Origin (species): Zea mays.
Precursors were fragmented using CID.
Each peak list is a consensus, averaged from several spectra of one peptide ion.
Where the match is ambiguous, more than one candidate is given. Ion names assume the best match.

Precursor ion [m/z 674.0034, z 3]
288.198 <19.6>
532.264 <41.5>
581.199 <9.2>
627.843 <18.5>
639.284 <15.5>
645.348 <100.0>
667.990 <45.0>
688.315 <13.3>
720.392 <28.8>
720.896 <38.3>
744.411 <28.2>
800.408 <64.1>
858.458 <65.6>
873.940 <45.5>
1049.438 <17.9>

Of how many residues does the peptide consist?
17 residues in total.

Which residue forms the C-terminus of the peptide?
R (arginine).

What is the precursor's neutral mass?
2018.988 Da, from (m/z − 1.00728) × 3.

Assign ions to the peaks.
288.198,y2 +LR
532.264,y4 +ED
645.348,y5 +L
744.411,y6 +V
858.458,y7 +N
627.843,y10 2+ +PWI
720.392,y12 2+ +GK
800.408,y13 2+ +C(cam)
873.940,y14 2+ +F
581.199,b5
1049.438,b9
688.315,b12 2+ +INV
667.990,precursor-H2O 3+
720.896,y12 2+ isotope

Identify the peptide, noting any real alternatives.
DGTFC(cam)GKPWINVLEDLR
Est. probability: 99%
Other possibilities: none

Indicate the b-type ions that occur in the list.
b5, b9 and b12.

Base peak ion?
The annotation at m/z 645.348 is y5, which stands for the last 5 residues (LEDLR), charge 1+.

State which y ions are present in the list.
y2, y4, y5, y6, y7, y10, y12, y13 and y14.

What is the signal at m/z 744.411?
The peak at m/z 744.411 is y6: the last 6 residues (VLEDLR), charge 1+.